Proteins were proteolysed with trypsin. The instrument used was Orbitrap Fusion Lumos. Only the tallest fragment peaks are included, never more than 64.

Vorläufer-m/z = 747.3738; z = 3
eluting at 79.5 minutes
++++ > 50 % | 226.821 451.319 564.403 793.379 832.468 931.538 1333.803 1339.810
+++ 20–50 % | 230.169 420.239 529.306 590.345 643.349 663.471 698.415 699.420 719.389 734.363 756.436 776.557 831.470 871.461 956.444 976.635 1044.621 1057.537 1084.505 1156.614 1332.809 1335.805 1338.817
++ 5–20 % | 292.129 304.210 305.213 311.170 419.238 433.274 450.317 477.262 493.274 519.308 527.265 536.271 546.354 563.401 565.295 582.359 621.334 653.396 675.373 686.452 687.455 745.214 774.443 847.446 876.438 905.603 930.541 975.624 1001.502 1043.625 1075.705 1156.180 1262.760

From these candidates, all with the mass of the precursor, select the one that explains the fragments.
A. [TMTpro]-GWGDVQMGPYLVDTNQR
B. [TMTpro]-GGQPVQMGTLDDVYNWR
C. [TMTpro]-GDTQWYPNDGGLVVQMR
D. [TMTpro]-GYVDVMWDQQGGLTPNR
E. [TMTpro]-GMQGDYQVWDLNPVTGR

Select E ([TMTpro]-GMQGDYQVWDLNPVTGR). Matches among the b and y ions: 0 for A, 0 for B, 1 for C, 0 for D and 11 for E.

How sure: very high
Peaks accounted for:
mz,ion
305.213,intact tag
311.170,int NPV
493.274,b2+
529.306,y5+
621.334,b3+
643.349,y6+
756.436,y7+
793.379,b5+
871.461,y8+
956.444,b6+
1057.537,y9+
1084.505,b7+
1156.614,y10+
Probably mixed in: [TMTpro]-DVAELVLK[TMTpro], 2+, precursor 747.97. Ions: y1+ 451.319, b2+ 519.308, y2+ 564.403, b3+ 590.345, y3+ 663.471, b4+ 719.389, y4+ 776.557, b5+ 832.468, y5+ 905.603, b6+ 931.538, y6+ 976.635, b7+ 1044.621, y7+ 1075.705